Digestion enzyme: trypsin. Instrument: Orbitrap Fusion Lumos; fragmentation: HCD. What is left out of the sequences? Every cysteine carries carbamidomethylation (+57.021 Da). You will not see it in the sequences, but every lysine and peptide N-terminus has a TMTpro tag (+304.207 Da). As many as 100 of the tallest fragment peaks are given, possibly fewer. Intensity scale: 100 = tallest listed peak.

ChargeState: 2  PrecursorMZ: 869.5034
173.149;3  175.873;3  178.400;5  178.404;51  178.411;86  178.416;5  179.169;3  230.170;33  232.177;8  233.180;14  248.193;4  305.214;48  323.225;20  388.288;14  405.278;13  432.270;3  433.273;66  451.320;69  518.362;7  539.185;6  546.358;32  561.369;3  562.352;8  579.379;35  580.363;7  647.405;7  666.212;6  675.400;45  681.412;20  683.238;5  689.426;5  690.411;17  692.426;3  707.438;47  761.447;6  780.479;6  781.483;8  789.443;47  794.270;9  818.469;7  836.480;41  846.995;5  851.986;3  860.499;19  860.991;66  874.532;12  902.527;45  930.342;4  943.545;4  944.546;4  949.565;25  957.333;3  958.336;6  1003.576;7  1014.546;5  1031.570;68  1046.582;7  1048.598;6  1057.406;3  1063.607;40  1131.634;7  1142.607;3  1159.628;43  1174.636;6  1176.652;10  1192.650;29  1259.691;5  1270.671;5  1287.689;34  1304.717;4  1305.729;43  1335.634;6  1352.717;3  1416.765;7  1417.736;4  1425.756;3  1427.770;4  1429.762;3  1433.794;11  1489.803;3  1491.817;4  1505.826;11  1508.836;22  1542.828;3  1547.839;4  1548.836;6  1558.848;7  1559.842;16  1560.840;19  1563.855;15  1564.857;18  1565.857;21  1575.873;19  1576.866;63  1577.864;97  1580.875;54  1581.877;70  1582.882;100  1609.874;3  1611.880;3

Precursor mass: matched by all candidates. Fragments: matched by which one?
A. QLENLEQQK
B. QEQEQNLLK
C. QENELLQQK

Final answer: A, QLENLEQQK. For the b and y ions, the match counts are 16 for A, 4 for B and 8 for C.

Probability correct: 99%
Assigned peaks: 451.320 = y1; 1031.570 = b6; 433.273 = b1; 860.991 = precursor-NH3(2+); 305.214 = cleaved tag; 707.438 = y3; 789.443 = b4; 675.400 = b3; 902.527 = b5; 1305.729 = y8; 1159.628 = b7; 836.480 = y4; 1063.607 = y6; 579.379 = y2; 1287.689 = b8; 546.358 = b2; 1192.650 = y7; 949.565 = y5; 860.499 = precursor-H2O(2+); 690.411 = y3-NH3; 405.278 = a1; 874.532 = a5; 562.352 = y2-NH3; 647.405 = a3; 818.469 = y4-H2O; 518.362 = a2; 1003.576 = a6; 1131.634 = a7; 1046.582 = y6-NH3; 1174.636 = y7-H2O; 761.447 = a4; 1259.691 = a8; 689.426 = y3-H2O; 1270.671 = b8-NH3; 1014.546 = b6-NH3; 561.369 = y2-H2O; 1142.607 = b7-NH3